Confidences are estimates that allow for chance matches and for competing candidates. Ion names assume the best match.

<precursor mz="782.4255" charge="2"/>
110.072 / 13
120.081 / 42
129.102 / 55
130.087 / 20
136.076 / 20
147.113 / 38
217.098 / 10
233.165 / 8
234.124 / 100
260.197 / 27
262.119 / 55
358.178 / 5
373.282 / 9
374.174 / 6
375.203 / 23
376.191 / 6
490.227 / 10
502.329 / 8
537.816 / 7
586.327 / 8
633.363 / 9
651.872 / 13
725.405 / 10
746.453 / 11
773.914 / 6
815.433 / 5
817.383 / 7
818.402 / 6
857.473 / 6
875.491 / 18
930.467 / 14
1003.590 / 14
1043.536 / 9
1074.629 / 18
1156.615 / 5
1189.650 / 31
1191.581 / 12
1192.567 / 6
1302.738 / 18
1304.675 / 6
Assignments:
mz,ion
234.124,a(2)
262.119,b(2)
129.102,y(1)-H2O
120.081,immonium F
147.113,y(1)
1189.650,y(10)
260.197,y(2)
375.203,b(3)
130.087,y(1)-NH3
875.491,y(7)
1074.629,y(9)
1302.738,y(11)
1003.590,y(8)
651.872,y(11)^2+
1191.581,b(10)
746.453,y(6)
725.405,y(12)^2+
490.227,b(4)
633.363,y(5)
373.282,y(3)
586.327,y(10)-H2O^2+
502.329,y(4)
537.816,y(9)^2+
773.914,precursor-NH3^2+
818.402,b(7)
857.473,y(7)-H2O
374.174,internal ELM
358.178,b(3)-NH3
Peptide matches:
1. NFLDAKELMELLK 0.99
Mods: none
Calculated monoisotopic mass: 1562.8378 Da
Intensity explained: 84%
Bonds covered: 12 of 12
Protein match: Lymphocyte-specific helicase (Hells, Q60848)
Organism: Mus musculus
Measured neutral mass: 1562.836 Da
Residues the ladder does not order: none

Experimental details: Material from Mus musculus was analysed. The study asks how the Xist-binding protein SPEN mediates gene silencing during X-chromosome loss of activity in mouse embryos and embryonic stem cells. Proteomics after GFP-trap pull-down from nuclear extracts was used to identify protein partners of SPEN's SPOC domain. Sample conditions: material: nuclear extract; extract: GFP-trap immunoprecipitate. Proteolytic enzyme: trypsin. Fragmentation by HCD; spectra measured on Q Exactive HF-X.